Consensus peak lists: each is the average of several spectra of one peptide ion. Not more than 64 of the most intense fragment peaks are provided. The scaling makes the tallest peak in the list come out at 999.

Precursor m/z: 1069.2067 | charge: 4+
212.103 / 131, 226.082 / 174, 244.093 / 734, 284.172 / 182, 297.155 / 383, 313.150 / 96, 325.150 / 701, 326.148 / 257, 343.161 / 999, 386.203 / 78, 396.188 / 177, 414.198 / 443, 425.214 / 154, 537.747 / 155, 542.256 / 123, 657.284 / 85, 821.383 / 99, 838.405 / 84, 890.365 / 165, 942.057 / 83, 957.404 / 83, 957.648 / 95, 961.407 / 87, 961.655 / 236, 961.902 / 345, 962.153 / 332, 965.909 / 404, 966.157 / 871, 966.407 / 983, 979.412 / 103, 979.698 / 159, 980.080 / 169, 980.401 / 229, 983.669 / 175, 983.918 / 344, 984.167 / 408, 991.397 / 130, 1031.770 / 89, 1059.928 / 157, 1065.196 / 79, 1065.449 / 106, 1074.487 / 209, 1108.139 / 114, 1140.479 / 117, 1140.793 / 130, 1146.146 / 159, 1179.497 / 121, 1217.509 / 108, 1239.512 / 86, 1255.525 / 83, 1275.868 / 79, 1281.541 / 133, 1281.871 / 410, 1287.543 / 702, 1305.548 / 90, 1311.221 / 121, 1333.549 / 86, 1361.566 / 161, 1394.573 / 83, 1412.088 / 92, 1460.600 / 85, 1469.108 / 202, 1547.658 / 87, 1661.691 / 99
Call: ENVAPNNVDNNGVNTGSGGTMLHSDGSSMNNDGMTKDEEHK
How sure: 90%
Modifications: none | Elemental formula: C167H265N55O71S3 | Calculated mass: 4272.7979 Da | Cleavages seen: 15 of 40 | Protein match: Uncharacterized protein YbgS (ybgS, P0AAV6) | Species: Escherichia coli
Annotation: b3 at 343.161, b2 at 244.093, y37³⁺ at 1287.543, b3-H2O at 325.150, b4 at 414.198, y38⁴⁺ 2nd isotope at 984.167, y38⁴⁺ isotope at 983.918, internal PNN at 326.148, y9 at 1074.487, y28²⁺ at 1469.108, y2 at 284.172, b4-H2O at 396.188, y38⁴⁺ at 983.669, b2-H2O at 226.082, y16²⁺ at 890.365, y26²⁺ at 1361.566, y33³⁺ at 1146.146, y19²⁺ at 1059.928, y9²⁺ at 537.747, internal PNNV at 425.214, internal PN at 212.103, y18²⁺ at 991.397, y4 at 542.256, y38³⁺ at 1311.221, b8-NH3 at 821.383, y27²⁺ at 1412.088, y30³⁺ at 1031.770, y5 at 657.284, y28-NH3²⁺ at 1460.600, b8 at 838.405, a4 at 386.203

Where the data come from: This one is from Escherichia coli. Peptides were fragmented with HCD.